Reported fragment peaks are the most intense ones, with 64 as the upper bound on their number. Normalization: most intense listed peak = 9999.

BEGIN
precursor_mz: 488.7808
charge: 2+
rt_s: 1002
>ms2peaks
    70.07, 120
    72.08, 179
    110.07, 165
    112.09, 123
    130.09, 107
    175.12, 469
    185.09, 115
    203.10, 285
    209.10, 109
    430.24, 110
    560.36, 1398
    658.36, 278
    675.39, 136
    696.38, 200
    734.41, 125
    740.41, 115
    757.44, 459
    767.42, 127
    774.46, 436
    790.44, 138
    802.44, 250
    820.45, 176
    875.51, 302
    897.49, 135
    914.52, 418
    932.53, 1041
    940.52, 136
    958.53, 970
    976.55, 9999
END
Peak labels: imm V (72.08), imm R-NH3 (112.09), y1+ (175.12), b2-H2O+ (185.09), b2+ (203.10), y4+ (560.36), y5-NH3+ (658.36), y5+ (675.39), y6-NH3+ (757.44), y6+ (774.46), b7+ (802.44), y7+ (875.51), prec+ (976.55)
What it could be:
1) TTVDTKRR - 99%
Mods: none
Chemical formula: C39H73N15O14
Calculated monoisotopic mass: 975.5461 Da
Mass error: +0.9 ppm
Intensity explained: 77%
From protein: Chloride intracellular channel protein 1 (CLIC1, O00299)
Taxon: Homo sapiens

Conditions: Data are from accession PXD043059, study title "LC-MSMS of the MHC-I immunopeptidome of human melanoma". The sample material stems from Homo sapiens. The sample: extract: MHC class I immunoprecipitated peptides. The samples were not digested with a protease. MS used: orbitrap.